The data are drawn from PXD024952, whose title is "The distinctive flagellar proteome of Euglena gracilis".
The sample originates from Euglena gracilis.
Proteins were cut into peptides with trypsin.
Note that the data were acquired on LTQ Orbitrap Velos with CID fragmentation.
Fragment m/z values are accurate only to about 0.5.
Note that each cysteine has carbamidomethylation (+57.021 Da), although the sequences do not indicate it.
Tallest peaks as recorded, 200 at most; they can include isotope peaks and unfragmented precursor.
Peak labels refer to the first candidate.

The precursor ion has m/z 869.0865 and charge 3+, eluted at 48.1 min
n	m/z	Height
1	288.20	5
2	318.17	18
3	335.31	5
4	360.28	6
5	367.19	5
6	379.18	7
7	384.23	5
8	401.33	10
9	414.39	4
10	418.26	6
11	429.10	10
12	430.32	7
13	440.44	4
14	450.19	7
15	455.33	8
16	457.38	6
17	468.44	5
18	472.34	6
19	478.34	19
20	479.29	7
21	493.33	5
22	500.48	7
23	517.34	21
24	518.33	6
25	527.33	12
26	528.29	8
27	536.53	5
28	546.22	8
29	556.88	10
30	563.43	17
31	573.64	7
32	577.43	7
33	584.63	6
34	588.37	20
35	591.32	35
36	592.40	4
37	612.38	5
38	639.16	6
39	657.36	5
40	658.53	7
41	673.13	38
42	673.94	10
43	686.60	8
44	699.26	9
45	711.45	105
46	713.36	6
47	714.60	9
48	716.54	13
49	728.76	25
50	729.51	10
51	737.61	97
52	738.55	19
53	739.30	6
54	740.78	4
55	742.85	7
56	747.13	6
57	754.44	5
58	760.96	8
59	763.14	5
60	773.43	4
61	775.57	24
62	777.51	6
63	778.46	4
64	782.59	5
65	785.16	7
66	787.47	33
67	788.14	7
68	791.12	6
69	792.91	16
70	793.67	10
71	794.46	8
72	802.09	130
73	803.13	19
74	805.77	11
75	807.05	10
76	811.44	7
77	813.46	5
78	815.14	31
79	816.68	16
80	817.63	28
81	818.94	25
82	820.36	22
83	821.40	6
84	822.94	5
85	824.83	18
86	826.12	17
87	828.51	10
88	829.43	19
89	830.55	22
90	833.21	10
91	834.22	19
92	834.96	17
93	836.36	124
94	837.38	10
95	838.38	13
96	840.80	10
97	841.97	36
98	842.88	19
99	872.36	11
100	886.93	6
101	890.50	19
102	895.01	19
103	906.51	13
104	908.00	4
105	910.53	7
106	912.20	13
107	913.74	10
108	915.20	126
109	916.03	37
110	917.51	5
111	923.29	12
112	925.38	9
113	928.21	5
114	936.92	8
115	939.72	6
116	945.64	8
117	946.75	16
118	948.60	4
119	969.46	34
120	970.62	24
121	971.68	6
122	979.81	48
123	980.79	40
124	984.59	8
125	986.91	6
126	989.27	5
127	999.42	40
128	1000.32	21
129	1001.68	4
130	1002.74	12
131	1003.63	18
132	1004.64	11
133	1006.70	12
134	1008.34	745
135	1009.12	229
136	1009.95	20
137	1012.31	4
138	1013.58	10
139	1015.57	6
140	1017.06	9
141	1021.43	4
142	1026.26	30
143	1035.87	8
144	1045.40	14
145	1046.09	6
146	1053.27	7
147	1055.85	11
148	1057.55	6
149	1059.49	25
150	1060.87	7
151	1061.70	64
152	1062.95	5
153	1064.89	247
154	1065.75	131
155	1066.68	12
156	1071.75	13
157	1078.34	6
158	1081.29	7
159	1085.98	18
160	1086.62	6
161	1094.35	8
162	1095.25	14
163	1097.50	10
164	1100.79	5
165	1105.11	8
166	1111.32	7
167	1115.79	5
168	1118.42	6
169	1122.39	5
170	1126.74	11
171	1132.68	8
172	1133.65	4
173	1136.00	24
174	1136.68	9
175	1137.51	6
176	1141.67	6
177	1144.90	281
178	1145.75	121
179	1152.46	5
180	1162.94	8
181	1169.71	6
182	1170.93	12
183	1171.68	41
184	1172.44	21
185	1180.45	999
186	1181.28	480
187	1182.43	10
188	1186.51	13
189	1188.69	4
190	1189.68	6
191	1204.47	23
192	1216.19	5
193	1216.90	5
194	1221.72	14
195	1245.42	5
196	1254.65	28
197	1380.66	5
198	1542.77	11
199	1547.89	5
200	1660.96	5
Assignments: y4 517.34 | y4 iso1 518.33 | y5 588.37 | b5 591.32 | b5 iso1 592.40 | y12 2+ 673.13 | y13 2+ 737.61 | y14 2+ 802.09 | y7 817.63 | y22 3+ 836.36 | y16 2+ 915.20 | y17 2+ 979.81 | y18 2+ 1008.34 | y10 1059.49 | y19 2+ 1064.89 | y20 2+ 1144.90 | y21 2+ 1180.45
Top candidate: VM[+15.9949]ACIGELLEEREGGQTQAVNER
How sure: near certain
Modified residues: oxidation on M2; Molecular formula: C105H177N33O40S2; Calculated monoisotopic mass: 2604.2272 Da; Error: +4.0 ppm; Bonds covered: 14 of 22; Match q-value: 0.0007; From protein: Triosephosphate isomerase (Q6VEG6); Protein positions: 126-148; Order not fixed by the main ion series: R12-E13, G14-Q16, T17-Q18, V20-R23